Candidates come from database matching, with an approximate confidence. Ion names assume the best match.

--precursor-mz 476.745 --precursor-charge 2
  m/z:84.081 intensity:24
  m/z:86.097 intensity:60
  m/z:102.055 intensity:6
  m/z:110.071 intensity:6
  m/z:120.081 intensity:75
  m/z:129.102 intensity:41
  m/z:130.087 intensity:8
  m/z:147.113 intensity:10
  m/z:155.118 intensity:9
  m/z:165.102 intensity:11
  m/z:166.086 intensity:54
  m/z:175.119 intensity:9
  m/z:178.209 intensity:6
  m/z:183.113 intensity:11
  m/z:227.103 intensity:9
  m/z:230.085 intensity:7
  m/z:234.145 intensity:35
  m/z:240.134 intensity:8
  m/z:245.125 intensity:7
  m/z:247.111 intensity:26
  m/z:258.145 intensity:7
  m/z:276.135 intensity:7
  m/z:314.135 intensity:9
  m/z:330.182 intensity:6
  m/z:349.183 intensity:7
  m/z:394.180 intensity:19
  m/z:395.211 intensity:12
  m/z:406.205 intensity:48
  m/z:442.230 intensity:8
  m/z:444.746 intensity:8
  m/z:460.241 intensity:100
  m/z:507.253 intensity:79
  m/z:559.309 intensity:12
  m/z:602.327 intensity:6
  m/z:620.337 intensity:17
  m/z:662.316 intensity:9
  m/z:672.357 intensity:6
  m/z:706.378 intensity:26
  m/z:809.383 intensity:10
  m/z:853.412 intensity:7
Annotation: 147.11 y1+ +K, 234.15 y2+ +S, 460.24 y4+ +PE, 559.31 y5+ +V, 706.38 y6+ +F, 853.41 y7+ +M(+15.99), 247.11 b2+ +VM(+15.99), 394.18 b3+ +F, 129.10 y1-H2O+, 130.09 y1-NH3+, 442.23 y4-H2O+, 183.11 b2-CH4SO+, 330.18 b3-CH4SO+, 444.75 p-CH4SO++, 314.14 internal-PES, 84.08 imm. K-NH3, 102.06 imm. E, 120.08 imm. F
Peptide: VM(+15.99)FVPESK (99%)
PTMs: oxidation on M2; Formula: C43H69N9O13S; Calculated monoisotopic mass: 951.4736 Da; Backbone bonds with an ion: 6 of 7; Observed mass: 951.475 Da

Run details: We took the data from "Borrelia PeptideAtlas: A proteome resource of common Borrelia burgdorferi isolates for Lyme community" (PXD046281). This one is from Borreliella burgdorferi. Recorded for this sample: run type: fraction series; strain: B31-5A4; extract: total proteome, high pH reversed-phase fractionation; fraction: fraction 1.